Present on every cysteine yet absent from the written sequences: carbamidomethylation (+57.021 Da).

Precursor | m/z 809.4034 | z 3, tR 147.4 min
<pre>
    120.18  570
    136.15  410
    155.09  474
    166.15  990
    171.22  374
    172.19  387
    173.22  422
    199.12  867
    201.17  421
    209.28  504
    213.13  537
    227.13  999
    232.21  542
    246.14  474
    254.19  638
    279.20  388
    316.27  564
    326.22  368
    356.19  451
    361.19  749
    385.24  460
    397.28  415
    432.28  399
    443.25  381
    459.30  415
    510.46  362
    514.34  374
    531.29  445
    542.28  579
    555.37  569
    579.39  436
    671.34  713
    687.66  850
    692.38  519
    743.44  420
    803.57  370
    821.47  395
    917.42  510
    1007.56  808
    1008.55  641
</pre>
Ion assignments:
| m/z | ion |
|---|---|
| 246.14 | y2 |
| 361.19 | y3 |
| 432.28 | y4 |
| 579.39 | y5 |
| 692.38 | y6 |
| 821.47 | y7 |
| 1007.56 | y9 |
| 227.13 | b2 |
| 356.19 | b3 |
| 542.28 | b5 |
| 671.34 | b6 |
| 917.42 | b8-H2O |
| 199.12 | a2 |
| 120.18 | immonium F |
| 136.15 | immonium Y |
| 1008.55 | y9 13C |
Plausible peptides:
1) [Acetyl]-LAEGEEYTVGQSISVELFADVK | strong, 90%
Modified residues: acetylation on the N-terminus
Chemical formula: C108H168N24O39
Monoisotopic mass: 2425.1901 Da
Matched intensity: 45%
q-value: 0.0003

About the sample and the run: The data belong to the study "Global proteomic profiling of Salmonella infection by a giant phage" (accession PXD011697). This sample is of Salmonella phage SPN3US origin. Experimental condition: material: cells; medium: M9CA medium with glucose. The digest was prepared with trypsin. Instrument | Orbitrap Fusion Lumos. Fragment masses are of low resolution, good to about 0.5 m/z.